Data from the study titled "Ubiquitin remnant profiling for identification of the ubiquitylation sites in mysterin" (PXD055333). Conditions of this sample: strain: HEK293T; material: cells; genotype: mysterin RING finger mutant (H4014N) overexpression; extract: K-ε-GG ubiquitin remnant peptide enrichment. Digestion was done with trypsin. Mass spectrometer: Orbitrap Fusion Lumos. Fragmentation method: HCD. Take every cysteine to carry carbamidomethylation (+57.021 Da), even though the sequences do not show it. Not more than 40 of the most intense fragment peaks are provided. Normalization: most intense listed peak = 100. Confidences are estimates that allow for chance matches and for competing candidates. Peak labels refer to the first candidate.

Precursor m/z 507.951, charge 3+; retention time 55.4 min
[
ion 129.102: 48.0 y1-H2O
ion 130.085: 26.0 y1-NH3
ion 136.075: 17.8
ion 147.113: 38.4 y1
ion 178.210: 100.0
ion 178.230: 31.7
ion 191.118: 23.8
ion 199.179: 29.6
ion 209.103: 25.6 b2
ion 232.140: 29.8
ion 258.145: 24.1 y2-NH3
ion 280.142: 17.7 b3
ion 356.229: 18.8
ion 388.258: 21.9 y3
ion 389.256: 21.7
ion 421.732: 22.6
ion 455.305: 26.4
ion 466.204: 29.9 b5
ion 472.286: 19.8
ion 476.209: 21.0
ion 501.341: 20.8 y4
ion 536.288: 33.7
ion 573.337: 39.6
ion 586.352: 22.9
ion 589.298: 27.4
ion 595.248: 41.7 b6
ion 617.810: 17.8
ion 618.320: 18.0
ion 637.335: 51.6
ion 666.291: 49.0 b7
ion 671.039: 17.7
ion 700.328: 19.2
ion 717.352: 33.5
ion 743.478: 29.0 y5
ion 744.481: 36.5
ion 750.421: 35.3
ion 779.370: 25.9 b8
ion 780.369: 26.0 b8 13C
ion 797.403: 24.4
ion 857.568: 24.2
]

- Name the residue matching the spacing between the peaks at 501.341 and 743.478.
  With a residue mass of 242.138, lysine (K) with a diglycine remnant of ubiquitin matches the gap of 242.137.

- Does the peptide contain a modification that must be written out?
  Yes; a diglycine remnant of ubiquitin on K9.

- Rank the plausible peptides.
  HAAADEALK(gg)ILQK [firm, 99%]

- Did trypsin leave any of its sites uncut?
  Missed cleavages: none.

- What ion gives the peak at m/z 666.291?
  What appears at m/z 666.291 is b7, namely the first 7 residues (HAAADEA), charge 1+.

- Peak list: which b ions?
  b2, b3, b5, b6, b7 and b8.